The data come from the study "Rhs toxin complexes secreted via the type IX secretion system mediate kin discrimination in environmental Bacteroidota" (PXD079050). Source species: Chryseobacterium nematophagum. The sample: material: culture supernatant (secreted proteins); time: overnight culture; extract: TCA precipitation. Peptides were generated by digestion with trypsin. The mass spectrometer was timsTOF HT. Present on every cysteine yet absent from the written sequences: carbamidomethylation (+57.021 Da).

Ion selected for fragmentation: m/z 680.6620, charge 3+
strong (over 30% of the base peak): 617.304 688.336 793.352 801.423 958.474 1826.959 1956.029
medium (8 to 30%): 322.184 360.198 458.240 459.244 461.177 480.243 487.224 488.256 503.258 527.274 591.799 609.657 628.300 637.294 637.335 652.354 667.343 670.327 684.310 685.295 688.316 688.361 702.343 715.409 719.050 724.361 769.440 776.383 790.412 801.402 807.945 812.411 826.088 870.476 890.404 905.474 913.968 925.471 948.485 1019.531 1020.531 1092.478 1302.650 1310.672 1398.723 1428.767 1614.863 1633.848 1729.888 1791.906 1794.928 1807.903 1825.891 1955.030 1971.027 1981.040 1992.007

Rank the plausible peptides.
LLYECNPMAFLAEQAGGR
Confidence: near certain

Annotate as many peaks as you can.
360.198  y4
488.256  y5
617.304  y6
670.327  y7-H2O
688.336  y7
793.352  b6
801.423  y8
890.404  b7
948.485  y9
1019.531  y10
1020.531  y10 13C
1092.478  b9

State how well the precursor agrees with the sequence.
We calculate m/z 680.6608, so the error is +1.8 ppm.